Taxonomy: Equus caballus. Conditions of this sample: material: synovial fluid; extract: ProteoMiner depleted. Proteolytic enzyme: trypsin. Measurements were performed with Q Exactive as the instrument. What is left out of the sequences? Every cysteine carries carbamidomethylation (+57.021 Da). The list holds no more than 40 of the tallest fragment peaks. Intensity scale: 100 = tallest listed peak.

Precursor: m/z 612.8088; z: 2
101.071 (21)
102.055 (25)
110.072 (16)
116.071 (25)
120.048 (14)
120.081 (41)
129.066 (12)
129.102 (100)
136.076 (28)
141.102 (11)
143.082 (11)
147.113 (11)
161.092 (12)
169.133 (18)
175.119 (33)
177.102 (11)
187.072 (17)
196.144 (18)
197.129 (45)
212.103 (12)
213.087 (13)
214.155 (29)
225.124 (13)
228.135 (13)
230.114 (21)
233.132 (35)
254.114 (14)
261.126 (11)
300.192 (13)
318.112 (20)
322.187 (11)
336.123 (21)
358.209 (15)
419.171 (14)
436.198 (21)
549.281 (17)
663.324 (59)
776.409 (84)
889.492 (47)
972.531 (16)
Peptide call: STM(+15.99)ILNLCTR
Confidence: confident
Modifications: oxidation on M3
Molecular formula: C49H89N15O17S2
Calculated monoisotopic mass: 1223.6002 Da
Precursor error: +2.3 ppm
Bond coverage: 6 of 9
Protein match: Complement C3 (C3, A0A9L0RG95)
Protein's organism: Equus caballus
Measured neutral mass: 1223.603 Da
Fragment annotation:
ion	m/z
y1	175.119
y3	436.198
y4	549.281
y5	663.324
y6	776.409
y7	889.492
b3	336.123
y3-NH3	419.171
y8-CH4SO	972.531
b3-H2O	318.112
a2	161.092